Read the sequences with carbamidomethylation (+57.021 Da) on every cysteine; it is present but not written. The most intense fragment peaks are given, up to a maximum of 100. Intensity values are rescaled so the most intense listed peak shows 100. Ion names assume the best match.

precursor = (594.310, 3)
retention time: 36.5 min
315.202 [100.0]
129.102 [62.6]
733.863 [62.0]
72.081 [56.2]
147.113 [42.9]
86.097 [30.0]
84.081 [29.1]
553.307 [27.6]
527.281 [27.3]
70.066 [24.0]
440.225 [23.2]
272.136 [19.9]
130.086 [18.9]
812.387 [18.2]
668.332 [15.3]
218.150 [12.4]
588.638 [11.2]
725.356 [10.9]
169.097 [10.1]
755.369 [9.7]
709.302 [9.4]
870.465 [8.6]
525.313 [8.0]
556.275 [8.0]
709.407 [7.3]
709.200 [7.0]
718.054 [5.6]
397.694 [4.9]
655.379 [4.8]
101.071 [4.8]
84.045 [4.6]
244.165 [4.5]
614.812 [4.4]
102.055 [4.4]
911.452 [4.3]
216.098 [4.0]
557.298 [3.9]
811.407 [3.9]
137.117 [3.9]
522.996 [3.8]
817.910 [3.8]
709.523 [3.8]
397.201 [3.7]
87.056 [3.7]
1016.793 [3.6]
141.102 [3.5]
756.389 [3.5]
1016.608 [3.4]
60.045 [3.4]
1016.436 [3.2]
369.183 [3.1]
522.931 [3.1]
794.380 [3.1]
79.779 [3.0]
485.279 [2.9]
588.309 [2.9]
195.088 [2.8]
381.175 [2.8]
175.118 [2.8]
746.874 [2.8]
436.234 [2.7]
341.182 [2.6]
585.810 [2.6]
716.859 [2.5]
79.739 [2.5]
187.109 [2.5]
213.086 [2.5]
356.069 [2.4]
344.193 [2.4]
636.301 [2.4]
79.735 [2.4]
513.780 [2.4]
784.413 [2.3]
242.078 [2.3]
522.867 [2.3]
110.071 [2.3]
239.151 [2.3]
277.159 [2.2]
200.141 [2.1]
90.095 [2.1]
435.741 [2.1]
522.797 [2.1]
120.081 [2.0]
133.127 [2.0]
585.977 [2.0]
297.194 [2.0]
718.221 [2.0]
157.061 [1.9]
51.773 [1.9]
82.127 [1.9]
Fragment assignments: {"315.202": "y3+", "129.102": "y1-H2O+", "733.863": "b14++", "72.081": "Imm-V", "147.113": "y1+", "86.097": "Imm-L/I", "84.081": "Imm-K-NH3", "553.307": "b5+", "527.281": "y5+", "70.066": "Imm-P", "440.225": "b4+", "272.136": "b2+", "130.086": "y1-NH3+", "812.387": "b8+", "668.332": "b6+", "218.150": "y2+", "588.638": "precursor-NH3+++", "725.356": "b14-NH3++", "169.097": "internal PA", "755.369": "b7+", "870.465": "y8+", "525.313": "a5+", "397.694": "b8-H2O++", "655.379": "y6+", "101.071": "Imm-Q", "84.045": "Imm-Q-NH3", "614.812": "y12++", "911.452": "b9+", "216.098": "internal SQ", "557.298": "y11++", "817.910": "b16++", "141.102": "internal PA-CO", "60.045": "Imm-S", "369.183": "b3+", "794.380": "b8-H2O+", "588.309": "precursor-H2O+++", "381.175": "internal PDPA", "341.182": "internal KPD", "187.109": "internal VS", "213.086": "internal DP", "344.193": "internal SQK", "513.780": "y10++", "277.159": "b5++", "200.141": "y2-H2O+", "435.741": "y8++", "297.194": "y3-H2O+"}
Peptide call: RDPALN[Deamidated]SGVSQKPDPAK (prob. 99%)
Modifications: deamidation on N6
Formula: C75H125N23O27
Protein match: DNA topoisomerase 2-alpha (TOP2A, P11388)
Stretches of unproven order: R1-D2, S10-Q11, P13-D14

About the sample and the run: The origin of the sample is Homo sapiens. Experimental condition: strain: U2OS; material: cells; method: SILAC labelling, Q Exactive. Cleavage enzyme: trypsin. Fragmentation by HCD.